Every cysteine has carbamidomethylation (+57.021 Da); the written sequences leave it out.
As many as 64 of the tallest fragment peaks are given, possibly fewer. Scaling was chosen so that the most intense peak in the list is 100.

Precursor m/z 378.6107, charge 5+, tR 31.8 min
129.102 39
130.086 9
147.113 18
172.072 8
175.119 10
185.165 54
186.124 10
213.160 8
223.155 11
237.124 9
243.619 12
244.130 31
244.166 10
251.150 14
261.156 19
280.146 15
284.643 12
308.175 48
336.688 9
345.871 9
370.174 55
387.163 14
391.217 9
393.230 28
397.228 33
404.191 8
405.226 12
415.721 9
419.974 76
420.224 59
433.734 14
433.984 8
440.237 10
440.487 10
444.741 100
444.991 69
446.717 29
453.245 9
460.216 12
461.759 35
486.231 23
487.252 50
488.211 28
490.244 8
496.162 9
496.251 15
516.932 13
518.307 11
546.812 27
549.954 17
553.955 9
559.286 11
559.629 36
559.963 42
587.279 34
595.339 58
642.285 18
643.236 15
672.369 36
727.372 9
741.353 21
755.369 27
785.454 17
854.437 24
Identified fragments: y1 = 147.113; y2 = 261.156; y4 = 487.252; y4 2+ = 244.130; y5 2+ = 308.175; y6 = 672.369; y6 2+ = 336.688; y7 = 785.454; y7 2+ = 393.230; y8 2+ = 461.759; y9 2+ = 518.307; y9 3+ = 345.871; y10 2+ = 546.812; y11 2+ = 595.339; y11 3+ = 397.228; y15 3+ = 559.629; b2 = 213.160; b8 = 854.437; y1-H2O = 129.102; y1-NH3 = 130.086; y8-NH3 2+ = 453.245; a2 = 185.165; internal DRD = 387.163; internal PGLH = 405.226; internal VDRD = 486.231; internal DRDT = 488.211; y15 3+ isotope = 559.963
ID: LVDRDTPGLHIGKPENK (99%)
Modified residues: none; Monoisotopic mass: 1888.0167 Da; Error: +0.2 ppm; Intensity explained: 48%; Cleavages seen: 11 of 16; Order not fixed by the main ion series: L1-V2, D3-T6, P14-E15

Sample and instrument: This sample is of Homo sapiens origin. The sample: clinical group: histologically normal; time: fetal; material: liver; extract: basic reversed-phase peptide fractionation; method: basic reversed-phase fractionation, LTQ Orbitrap Elite; fraction: 13. Fragmentation = HCD.